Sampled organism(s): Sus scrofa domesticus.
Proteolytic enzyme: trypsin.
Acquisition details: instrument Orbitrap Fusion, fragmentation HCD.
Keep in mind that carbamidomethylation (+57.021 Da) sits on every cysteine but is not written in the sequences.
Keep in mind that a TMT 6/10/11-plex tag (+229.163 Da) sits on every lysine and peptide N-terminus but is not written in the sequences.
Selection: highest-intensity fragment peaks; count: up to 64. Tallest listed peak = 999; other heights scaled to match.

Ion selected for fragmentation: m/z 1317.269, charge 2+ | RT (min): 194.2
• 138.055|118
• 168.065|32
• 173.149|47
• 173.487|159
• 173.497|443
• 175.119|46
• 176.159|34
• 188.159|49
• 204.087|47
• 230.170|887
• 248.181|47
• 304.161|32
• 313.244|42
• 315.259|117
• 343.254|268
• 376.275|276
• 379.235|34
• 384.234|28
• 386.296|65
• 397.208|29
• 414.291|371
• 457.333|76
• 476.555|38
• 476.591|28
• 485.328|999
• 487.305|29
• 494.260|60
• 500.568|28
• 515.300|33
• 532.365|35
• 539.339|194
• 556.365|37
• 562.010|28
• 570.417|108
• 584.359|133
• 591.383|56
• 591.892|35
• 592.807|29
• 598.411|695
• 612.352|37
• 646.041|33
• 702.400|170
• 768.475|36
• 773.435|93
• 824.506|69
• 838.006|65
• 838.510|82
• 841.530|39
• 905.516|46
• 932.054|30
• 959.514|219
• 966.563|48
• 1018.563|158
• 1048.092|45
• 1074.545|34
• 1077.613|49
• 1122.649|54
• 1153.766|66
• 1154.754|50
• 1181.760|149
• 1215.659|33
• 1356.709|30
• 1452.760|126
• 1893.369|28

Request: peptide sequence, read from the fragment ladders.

Precursor record: m/z 1317.269 | charge 2+ | neutral mass 2632.523 Da.

The y series goes from the C-terminus, and its starting value is water plus a proton (19.018):
y1 376.275: +357.257 = K(+229.16)
y2 539.339: +163.064 = Y
y3 702.400: +163.061 = Y
y4 773.435: +71.035 = A
y5 959.514: +186.079 = W
y6 1074.545: +115.031 = D
y(n) 1452.760: +378.215 = an unassigned stretch
Final y -> MH+: 1180.77 = an unassigned stretch

b ladder from the N-terminus, baseline proton = 1.007:
b1 343.254: +342.247 = L/I with the terminal +229.16
b2 414.291: +71.037 = A
b3 485.328: +71.037 = A
b4 598.411: +113.083 = L/I
b6 824.506: +226.095 = maybe E + P; order not shown
b7 1181.760: +357.254 = K(+229.16)

The steps fix LAAL<gap 226.095>K<gap 378.215>DWAYYK, where a mass stands for residues that they leave open. L = Leu or Ile.

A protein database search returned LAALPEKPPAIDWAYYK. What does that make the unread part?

226.095: PE, 226.095 by calculation
378.215: PPAI, 378.227 by calculation
The whole peptide comes to 2632.524 Da, against 2632.523 measured.

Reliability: 0.99
Ion assignments: 230.170 (whole tag), 315.259 (a1), 343.254 (b1), 376.275 (y1), 379.235 (PPAI internal), 386.296 (a2), 397.208 (PAID internal), 414.291 (b2), 457.333 (a3), 485.328 (b3), 487.305 (EK internal), 494.260 (PPAID internal), 539.339 (y2), 570.417 (a4), 584.359 (PEK internal), 598.411 (b4), 702.400 (y3), 773.435 (y4), 824.506 (b6), 838.006 (b12^2+), 838.510 (b12^2+ M+1), 905.516 (y11^2+), 959.514 (y5), 966.563 (b14^2+), 1018.563 (y13^2+), 1048.092 (b15^2+), 1074.545 (y6), 1153.766 (a7), 1181.760 (b7), 1452.760 (y10)